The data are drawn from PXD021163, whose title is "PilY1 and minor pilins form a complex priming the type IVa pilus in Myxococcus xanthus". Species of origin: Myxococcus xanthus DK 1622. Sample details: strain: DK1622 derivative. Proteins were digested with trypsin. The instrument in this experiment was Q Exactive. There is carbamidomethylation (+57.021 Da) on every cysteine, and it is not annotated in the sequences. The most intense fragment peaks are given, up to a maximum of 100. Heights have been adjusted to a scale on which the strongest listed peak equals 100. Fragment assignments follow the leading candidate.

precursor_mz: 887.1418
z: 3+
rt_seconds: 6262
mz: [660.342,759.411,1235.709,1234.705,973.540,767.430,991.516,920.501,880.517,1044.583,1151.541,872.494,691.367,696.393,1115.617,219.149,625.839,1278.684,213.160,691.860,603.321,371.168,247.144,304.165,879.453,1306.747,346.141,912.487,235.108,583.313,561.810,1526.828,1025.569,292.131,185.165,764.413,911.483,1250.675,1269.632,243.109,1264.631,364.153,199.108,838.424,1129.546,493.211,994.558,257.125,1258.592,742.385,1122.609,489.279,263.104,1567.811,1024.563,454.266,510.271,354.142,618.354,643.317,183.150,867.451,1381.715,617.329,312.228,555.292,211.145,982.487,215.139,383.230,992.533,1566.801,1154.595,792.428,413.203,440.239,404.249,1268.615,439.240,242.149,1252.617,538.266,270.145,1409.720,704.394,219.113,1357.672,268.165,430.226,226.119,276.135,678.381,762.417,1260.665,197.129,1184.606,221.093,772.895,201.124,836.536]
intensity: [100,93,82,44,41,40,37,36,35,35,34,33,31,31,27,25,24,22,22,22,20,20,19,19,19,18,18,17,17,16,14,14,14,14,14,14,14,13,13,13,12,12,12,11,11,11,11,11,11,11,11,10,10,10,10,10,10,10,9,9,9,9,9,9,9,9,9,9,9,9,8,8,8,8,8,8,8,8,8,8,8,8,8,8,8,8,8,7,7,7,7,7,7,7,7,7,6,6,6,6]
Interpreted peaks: 489.279 (y4), 603.321 (y5), 660.342 (y6), 759.411 (y7), 872.494 (y8), 973.540 (y9), 1044.583 (y10), 1115.617 (y11), 1278.684 (y12), 1409.720 (y13), 270.145 (b3), 383.230 (b4), 454.266 (b5), 583.313 (b6), 696.393 (b7), 767.430 (b8), 880.517 (b9), 994.558 (b10), 1122.609 (b11), 1250.675 (b12), 1381.715 (b13), 643.317 (y6-NH3), 742.385 (y7-NH3), 1260.665 (y12-H2O), 678.381 (b7-H2O), 242.149 (a3), 371.168 (internal NQQ)
Possible identities:
  APTLAELAINQQMYAATLVGNSNLR	strong
Calculated mass: 2658.3799 Da | Precursor error: +8.9 ppm | Bond coverage: 19 of 24 | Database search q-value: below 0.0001 | Residues the ladder does not order: A1-T3, S22-R25